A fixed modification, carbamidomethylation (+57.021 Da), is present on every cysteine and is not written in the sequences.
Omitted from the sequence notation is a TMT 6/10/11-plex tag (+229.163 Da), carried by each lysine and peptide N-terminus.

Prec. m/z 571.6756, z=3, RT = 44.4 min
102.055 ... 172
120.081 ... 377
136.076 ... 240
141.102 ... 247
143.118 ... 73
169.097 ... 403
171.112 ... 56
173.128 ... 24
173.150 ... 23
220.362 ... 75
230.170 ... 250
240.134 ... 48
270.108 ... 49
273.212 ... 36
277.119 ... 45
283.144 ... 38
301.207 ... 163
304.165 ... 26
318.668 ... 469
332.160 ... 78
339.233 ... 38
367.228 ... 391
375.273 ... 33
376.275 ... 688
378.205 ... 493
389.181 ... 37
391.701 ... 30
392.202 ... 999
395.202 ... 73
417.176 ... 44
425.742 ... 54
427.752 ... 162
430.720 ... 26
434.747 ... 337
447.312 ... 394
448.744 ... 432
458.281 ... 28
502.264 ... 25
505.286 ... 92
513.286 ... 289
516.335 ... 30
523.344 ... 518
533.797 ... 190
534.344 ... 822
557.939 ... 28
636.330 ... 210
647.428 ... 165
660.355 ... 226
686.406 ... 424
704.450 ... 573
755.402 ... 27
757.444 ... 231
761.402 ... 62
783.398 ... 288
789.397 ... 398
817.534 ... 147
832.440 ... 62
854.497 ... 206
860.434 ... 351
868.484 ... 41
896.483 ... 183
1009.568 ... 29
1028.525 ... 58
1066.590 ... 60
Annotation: y1 +K (376.275), y2 +A (447.312), y3 +S (534.344), y4 +L (647.428), y5 +G (704.450), y6 +L (817.534), b1 +H (367.228), b4 +PGD (636.330), b4^2 (318.668), b5 +F (783.398), b5^2 (392.202), b6 +L (896.483), b6^2 (448.744), b7 +L (1009.568), b7^2 (505.286), b8 +G (1066.590), b8^2 (533.797), y3-H2O (516.335), a1 (339.233), a5 (755.402), a6 (868.484), internal-LG-CO (143.118), internal-LG (171.112), internal-PGD (270.108), internal-PGDF (417.176), F immonium (120.081), cleaved tag (230.170)
Putative peptide: HPGDFLLGLSAK - 99%
PTMs: only the fixed ones | Precursor mass error: +1.3 ppm | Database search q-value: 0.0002 | Order not shown by the fragments: P2-D4
Probable co-eluting peptide: APDFEAPAYFK, charge 3, m/z 571.98; its peaks: b3 (513.286), y2 (523.344), b4 (660.355), y3 (686.406), y4 (757.444), b5 (789.397), y5 (854.497), b6 (860.434), b8 (1028.525)

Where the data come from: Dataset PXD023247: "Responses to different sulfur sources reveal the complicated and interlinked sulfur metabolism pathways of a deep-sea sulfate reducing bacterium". This sample is of Oceanidesulfovibrio marinus origin. Sample details: run type: fraction series; strain: CS1; material: cells. Proteolysis was carried out with trypsin. Instrument: Q Exactive Plus; fragmentation: HCD.